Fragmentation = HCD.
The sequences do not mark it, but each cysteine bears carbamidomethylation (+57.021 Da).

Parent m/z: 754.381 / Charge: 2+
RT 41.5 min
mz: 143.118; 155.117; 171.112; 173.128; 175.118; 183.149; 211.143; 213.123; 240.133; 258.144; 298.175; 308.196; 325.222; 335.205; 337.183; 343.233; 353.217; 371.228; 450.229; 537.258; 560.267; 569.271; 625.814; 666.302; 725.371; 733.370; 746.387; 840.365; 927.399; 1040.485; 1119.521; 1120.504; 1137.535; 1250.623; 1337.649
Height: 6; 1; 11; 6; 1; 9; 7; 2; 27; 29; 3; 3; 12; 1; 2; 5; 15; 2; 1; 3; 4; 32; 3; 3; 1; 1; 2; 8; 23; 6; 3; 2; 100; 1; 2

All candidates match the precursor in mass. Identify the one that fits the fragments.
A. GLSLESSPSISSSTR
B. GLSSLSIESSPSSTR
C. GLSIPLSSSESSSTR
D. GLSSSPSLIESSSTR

Candidate C, GLSIPLSSSESSSTR. Matched ions (b and y): 11 for A, 7 for B, 15 for C and 9 for D.

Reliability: very high
Assigned peaks:
143.118	a2
171.112	b2
175.118	y1
183.149	int(IP-CO)
211.143	int(IP)
240.133	b3-H2O
258.144	b3
298.175	int(SIP)
343.233	a4
353.217	b4-H2O
371.228	b4
450.229	y4
537.258	y5
560.267	y11-H2O++
569.271	y11++
625.814	y12++
666.302	y6
840.365	y8
927.399	y9
1040.485	y10
1119.521	y11-H2O
1120.504	y11-NH3
1137.535	y11
1250.623	y12
1337.649	y13